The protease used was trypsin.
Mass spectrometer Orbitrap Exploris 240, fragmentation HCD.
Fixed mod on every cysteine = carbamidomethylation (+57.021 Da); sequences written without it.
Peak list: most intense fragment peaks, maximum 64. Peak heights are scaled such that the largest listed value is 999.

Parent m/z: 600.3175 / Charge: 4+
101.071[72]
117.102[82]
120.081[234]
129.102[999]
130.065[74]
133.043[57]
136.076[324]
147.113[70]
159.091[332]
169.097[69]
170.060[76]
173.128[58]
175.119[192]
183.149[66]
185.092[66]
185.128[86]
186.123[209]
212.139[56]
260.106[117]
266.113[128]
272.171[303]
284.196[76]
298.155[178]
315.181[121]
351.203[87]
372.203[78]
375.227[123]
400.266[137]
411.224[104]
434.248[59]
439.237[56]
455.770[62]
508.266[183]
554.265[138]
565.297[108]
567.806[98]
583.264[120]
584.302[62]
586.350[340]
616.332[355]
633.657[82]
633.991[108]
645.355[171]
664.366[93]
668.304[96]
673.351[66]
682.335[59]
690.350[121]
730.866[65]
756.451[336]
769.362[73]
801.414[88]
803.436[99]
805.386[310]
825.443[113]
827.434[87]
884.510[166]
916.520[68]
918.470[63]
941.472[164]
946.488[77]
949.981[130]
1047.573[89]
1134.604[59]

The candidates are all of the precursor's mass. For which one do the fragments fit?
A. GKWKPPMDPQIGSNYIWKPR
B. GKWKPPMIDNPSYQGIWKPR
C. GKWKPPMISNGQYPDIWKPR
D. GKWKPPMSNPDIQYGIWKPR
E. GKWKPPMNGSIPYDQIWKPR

B, which is GKWKPPMIDNPSYQGIWKPR. Compare the matched b and y ions: 9 for A, 19 for B, 10 for C, 11 for D and 10 for E.

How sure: 0.99
Peak assignments:
* 101.071 = imm Q
* 136.076 = imm Y
* 159.091 = imm W
* 169.097 = b2-NH3
* 175.119 = y1
* 185.092 = int. PS
* 186.123 = b2
* 272.171 = y2
* 315.181 = int. KW
* 372.203 = b3
* 400.266 = y3
* 411.224 = y10^3
* 434.248 = y7-NH3^2
* 439.237 = int. PPMI
* 554.265 = int. PPMID
* 567.806 = y9^2
* 584.302 = b10^2
* 586.350 = y4
* 616.332 = y10^2
* 633.657 = y16^3
* 633.991 = y16^3 isotope
* 668.304 = int. PPMIDN
* 673.351 = y11^2
* 730.866 = y12^2
* 756.451 = y6
* 825.443 = b7
* 884.510 = y7
* 941.472 = y16-NH3^2
* 949.981 = y16^2
* 1047.573 = y8
* 1134.604 = y9